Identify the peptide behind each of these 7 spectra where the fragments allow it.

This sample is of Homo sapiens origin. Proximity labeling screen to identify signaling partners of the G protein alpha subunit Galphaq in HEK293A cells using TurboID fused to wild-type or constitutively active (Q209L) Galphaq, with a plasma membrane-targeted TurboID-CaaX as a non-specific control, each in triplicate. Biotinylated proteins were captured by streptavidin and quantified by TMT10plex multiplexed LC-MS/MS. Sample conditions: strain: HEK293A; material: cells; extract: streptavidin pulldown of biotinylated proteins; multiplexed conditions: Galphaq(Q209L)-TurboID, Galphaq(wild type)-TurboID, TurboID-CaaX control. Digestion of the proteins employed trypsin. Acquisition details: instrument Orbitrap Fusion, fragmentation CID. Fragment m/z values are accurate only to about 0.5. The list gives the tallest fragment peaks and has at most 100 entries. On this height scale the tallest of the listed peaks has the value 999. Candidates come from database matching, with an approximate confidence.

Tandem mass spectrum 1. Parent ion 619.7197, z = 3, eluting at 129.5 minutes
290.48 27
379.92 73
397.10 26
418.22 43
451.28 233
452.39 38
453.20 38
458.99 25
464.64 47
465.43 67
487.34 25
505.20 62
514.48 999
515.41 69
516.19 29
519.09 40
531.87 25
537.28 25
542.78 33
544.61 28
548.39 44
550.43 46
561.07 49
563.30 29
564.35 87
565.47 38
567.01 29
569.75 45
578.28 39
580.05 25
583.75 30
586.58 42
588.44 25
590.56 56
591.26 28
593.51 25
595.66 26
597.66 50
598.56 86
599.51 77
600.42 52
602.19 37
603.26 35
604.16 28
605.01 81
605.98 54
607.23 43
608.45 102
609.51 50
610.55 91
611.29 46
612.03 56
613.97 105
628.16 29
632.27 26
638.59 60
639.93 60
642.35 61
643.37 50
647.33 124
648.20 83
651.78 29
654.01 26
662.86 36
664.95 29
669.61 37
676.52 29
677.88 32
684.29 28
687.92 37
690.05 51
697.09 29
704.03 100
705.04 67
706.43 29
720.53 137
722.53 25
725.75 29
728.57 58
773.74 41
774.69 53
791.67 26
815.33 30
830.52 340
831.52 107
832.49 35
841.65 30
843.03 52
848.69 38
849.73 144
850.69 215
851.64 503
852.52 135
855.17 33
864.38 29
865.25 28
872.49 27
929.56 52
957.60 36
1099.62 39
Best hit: (tmtpro)-ISIPDVGLH(cam)LK(tmtpro) (prob. 0.90)
Modified residues: a TMTpro tag on the N-terminus, carbamidomethylation on H9 and a TMTpro tag on K11 | Elemental formula: C73[13C]14H147N17[15N]4O22
Peak identities:
418.22  b1
451.28  y1
452.39  y1 isotope
514.48  y6(2+)
564.35  y2
565.47  y2 isotope
613.97  parent-H2O(3+)
647.33  b9(2+)
704.03  b10(2+)
720.53  y10(2+)
830.52  b5
831.52  b5 isotope
929.56  b6
1099.62  b8

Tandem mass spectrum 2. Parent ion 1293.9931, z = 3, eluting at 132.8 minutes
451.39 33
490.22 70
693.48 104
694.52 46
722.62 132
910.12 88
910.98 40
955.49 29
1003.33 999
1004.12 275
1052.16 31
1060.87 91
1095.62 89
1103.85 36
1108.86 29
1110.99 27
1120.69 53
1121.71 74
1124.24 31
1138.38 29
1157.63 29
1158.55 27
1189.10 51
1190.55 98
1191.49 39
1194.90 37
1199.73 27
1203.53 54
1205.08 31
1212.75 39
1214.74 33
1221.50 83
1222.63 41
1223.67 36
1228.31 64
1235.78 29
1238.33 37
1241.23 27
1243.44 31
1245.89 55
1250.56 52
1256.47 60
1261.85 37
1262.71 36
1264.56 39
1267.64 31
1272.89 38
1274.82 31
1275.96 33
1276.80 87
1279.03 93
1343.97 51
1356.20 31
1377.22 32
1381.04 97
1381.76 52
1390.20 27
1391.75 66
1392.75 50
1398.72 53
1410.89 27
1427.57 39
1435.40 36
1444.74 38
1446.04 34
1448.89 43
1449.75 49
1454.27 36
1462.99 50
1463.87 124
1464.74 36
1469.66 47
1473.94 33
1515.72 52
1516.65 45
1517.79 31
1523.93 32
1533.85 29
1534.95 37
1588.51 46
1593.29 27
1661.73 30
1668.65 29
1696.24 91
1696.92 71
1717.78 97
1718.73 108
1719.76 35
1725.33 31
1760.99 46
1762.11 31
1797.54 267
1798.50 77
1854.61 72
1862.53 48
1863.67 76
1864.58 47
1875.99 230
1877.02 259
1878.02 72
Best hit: (tmtpro)-QISSTLADTAVAAQVN(deam)GEPYDLERPLETDSDLR (prob. 0.40) or another sequence or form (prob. 0.60)
Peak identities:
490.22  y4
722.62  y12(2+)
910.12  y15(2+)
1003.33  y17(2+)
1060.87  y18(2+)
1120.69  b8
1221.50  b9
1222.63  b9 isotope
1381.04  y25(2+)
1391.75  b11
1392.75  b11 isotope
1462.99  b12
1473.94  y27(2+)
1533.85  b13
1696.24  b29(2+)
1760.99  b15
1762.11  b15 isotope
1875.99  b16
1877.02  b16 isotope

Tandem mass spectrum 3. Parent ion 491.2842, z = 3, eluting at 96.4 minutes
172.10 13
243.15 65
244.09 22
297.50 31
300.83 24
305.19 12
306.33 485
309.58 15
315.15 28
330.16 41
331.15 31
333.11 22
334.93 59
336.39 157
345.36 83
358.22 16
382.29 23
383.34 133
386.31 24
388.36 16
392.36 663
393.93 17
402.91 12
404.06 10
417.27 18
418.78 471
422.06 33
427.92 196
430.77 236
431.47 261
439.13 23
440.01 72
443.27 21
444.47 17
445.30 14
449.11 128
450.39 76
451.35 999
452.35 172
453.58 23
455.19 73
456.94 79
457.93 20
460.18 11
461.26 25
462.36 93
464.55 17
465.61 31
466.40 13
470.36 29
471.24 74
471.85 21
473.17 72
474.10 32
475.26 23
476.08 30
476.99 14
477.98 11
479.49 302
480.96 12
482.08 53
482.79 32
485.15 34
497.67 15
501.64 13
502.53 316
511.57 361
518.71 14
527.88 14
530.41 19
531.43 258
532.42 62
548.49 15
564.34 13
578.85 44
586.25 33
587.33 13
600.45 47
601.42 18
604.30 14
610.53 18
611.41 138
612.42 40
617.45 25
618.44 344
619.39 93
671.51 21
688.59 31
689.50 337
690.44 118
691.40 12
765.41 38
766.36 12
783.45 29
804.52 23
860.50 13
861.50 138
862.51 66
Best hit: (tmtpro)-IISAN(deam)GC(cam)K(tmtpro) (prob. 0.99)
Modified residues: a TMTpro tag on the N-terminus, deamidation on N5, carbamidomethylation on C7 and a TMTpro tag on K8 | Elemental formula: C51[13C]14H112N12[15N]4O19S
Peak identities:
306.33  y2(2+)
336.39  b4-H2O(2+)
345.36  b4(2+)
392.36  y4(2+)
427.92  y5(2+)
431.47  b6(2+)
451.35  y1
452.35  y1 isotope
462.36  y6-H2O(2+)
471.24  y6(2+)
502.53  b7-H2O(2+)
511.57  b7(2+)
531.43  b2
532.42  b2 isotope
600.45  b3-H2O
601.42  b3-H2O isotope
611.41  y2
612.42  y2 isotope
618.44  b3
619.39  b3 isotope
671.51  b4-H2O
689.50  b4
690.44  b4 isotope
783.45  y4
804.52  b5
861.50  b6
862.51  b6 isotope

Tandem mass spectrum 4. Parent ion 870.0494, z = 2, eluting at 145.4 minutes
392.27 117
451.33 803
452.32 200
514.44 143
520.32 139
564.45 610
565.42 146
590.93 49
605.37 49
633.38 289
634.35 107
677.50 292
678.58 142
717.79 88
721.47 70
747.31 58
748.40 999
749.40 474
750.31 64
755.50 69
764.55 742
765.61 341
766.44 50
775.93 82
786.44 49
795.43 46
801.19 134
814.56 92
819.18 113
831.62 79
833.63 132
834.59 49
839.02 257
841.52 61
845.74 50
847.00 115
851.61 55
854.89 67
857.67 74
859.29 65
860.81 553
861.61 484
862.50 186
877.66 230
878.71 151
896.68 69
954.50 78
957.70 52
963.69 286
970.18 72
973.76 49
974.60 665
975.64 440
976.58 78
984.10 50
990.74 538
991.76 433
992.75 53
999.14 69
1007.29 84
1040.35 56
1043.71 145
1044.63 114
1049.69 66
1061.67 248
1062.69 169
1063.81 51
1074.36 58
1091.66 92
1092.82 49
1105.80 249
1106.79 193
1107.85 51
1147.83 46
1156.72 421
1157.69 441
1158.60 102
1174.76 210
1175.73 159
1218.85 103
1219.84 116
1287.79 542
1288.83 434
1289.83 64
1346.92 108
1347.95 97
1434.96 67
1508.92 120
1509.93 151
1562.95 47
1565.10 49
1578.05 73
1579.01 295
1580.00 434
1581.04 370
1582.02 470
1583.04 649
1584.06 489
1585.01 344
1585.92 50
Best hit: (tmtpro)-SQLDILSLLK(tmtpro) as its M+1 isotope (prob. 0.99)
Modified residues: a TMTpro tag on the N-terminus and a TMTpro tag on K10 | Elemental formula: C67[13C]14H142N14[15N]4O22
Peak identities:
392.27  b1
451.33  y1
452.32  y1 isotope
520.32  b2
564.45  y2
565.42  y2 isotope
605.37  a3
633.38  b3
634.35  b3 isotope
677.50  y3
678.58  y3 isotope
748.40  b4
749.40  b4 isotope
764.55  y4
765.61  y4 isotope
860.81  parent-H2O(2+)
877.66  y5
878.71  y5 isotope
957.70  b6-NH3
973.76  y6-NH3
974.60  b6
975.64  b6 isotope
990.74  y6
991.76  y6 isotope
1043.71  b7-H2O
1061.67  b7
1062.69  b7 isotope
1105.80  y7
1106.79  y7 isotope
1156.72  b8-H2O
1157.69  b8-NH3
1158.60  b8-NH3 isotope
1174.76  b8
1175.73  b8 isotope
1218.85  y8
1287.79  b9
1288.83  b9 isotope
1346.92  y9
1347.95  y9 isotope

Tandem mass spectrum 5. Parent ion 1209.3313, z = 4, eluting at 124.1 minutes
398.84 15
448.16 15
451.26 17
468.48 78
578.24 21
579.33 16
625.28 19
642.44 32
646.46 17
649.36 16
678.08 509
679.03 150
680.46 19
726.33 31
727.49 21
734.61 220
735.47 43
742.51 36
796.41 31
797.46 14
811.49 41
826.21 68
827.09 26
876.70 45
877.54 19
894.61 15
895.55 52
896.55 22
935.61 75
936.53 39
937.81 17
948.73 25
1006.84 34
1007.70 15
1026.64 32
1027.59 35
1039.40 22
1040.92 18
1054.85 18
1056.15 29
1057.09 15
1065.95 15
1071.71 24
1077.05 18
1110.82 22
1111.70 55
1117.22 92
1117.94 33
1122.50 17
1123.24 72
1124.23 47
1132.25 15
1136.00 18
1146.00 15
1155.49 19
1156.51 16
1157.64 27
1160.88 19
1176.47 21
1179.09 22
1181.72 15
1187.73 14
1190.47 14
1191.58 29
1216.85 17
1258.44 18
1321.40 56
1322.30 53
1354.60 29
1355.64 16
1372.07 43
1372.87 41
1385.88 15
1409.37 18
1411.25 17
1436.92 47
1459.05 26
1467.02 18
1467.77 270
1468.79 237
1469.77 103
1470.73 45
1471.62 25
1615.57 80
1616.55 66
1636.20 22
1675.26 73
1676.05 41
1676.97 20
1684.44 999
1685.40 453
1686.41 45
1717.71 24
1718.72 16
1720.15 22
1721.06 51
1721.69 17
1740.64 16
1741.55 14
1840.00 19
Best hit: (tmtpro)-SQEM(ox)VMEQAIPPDSVETPTDSETDGSTPVADFDAPGTTQK(tmtpro) as its M+1 isotope (prob. 0.60) or another sequence or form (prob. 0.40)
Peak identities:
468.48  y6(2+)
678.08  b9(2+)
734.61  b10(2+)
796.41  b4
797.46  b4 isotope
826.21  y13(2+)
876.70  y14(2+)
895.55  b5
896.55  b5 isotope
935.61  y6
936.53  y6 isotope
948.73  y16(2+)
1026.64  b6
1321.40  y23(2+)
1354.60  b9
1355.64  b9 isotope
1467.77  b10
1468.79  b10 isotope

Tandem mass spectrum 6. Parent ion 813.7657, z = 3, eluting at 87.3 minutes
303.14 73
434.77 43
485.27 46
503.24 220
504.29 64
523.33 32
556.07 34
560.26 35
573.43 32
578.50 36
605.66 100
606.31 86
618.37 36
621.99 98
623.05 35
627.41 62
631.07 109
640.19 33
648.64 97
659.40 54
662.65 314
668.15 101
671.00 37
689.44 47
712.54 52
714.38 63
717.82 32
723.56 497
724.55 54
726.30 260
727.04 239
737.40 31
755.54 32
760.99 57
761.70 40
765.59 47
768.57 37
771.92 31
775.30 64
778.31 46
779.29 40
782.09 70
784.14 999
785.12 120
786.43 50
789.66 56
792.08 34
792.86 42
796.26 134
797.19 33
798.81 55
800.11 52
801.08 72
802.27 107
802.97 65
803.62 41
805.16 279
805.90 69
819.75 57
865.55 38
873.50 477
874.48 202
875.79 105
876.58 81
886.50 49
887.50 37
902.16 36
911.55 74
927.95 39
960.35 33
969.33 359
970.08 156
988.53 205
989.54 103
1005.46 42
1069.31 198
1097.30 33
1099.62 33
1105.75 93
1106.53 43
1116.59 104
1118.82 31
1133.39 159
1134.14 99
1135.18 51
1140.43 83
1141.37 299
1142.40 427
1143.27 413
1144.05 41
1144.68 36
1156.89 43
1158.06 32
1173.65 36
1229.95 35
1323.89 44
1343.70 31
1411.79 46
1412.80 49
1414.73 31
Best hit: (tmtpro)-K(tmtpro)QC(cam)ANLQN(deam)AIADAEQR (prob. 0.99)
Modified residues: a TMTpro tag on the N-terminus, a TMTpro tag on K1, carbamidomethylation on C3 and deamidation on N8 | Elemental formula: C89[13C]14H173N27[15N]4O34S
Peak identities:
303.14  y2
485.27  y4-H2O
503.24  y4
504.29  y4 isotope
606.31  y11-H2O(2+) or b5(2+)
618.37  y5
662.65  b6(2+)
689.44  y6
784.14  b8(2+)
865.55  b2
873.50  y8
874.48  y8 isotope
911.55  b11(2+)
969.33  b12(2+)
988.53  y9
989.54  y9 isotope
1069.31  b14(2+)
1116.59  y10
1133.39  b15(2+)
1323.89  b6
1343.70  y12
1414.73  y13

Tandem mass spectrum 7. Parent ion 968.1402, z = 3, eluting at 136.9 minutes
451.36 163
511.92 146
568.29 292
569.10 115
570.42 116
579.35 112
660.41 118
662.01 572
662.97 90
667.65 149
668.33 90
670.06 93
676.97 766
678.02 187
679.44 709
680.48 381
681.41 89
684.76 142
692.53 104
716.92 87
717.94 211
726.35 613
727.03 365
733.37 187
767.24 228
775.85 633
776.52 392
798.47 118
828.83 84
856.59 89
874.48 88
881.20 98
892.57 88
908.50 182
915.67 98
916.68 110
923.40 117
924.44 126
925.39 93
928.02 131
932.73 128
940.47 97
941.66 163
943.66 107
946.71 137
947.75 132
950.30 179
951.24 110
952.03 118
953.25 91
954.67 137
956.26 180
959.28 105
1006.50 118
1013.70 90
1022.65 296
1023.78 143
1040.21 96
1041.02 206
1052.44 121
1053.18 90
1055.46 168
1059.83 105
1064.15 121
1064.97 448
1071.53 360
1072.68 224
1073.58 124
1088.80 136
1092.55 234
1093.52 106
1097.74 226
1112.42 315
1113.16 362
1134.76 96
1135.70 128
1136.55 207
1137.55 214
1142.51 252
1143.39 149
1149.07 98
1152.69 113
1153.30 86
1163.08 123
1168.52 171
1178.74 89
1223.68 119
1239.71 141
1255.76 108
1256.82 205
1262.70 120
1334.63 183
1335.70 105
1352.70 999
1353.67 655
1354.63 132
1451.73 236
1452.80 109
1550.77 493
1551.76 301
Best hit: (tmtpro)-SATC(cam)AQVNWEVPLSN(deam)GTDVTEYR (prob. 0.90)
Modified residues: a TMTpro tag on the N-terminus, carbamidomethylation on C4 and deamidation on N15 | Elemental formula: C118[13C]7H193N31[15N]2O44S
Peak identities:
568.29  y4
569.10  y4 isotope
662.01  b9(2+)
676.97  y12(2+)
726.35  y13(2+)
775.85  b11(2+)
881.20  b13(2+)
923.40  b6 or y8-NH3
924.44  b14(2+)
940.47  y8
1022.65  b7
1023.78  b7 isotope
1055.46  y9
1136.55  b8
1142.51  y10
1143.39  y10 isotope
1352.70  y12
1353.67  y12 isotope
1451.73  y13 or b10
1550.77  b11
1551.76  b11 isotope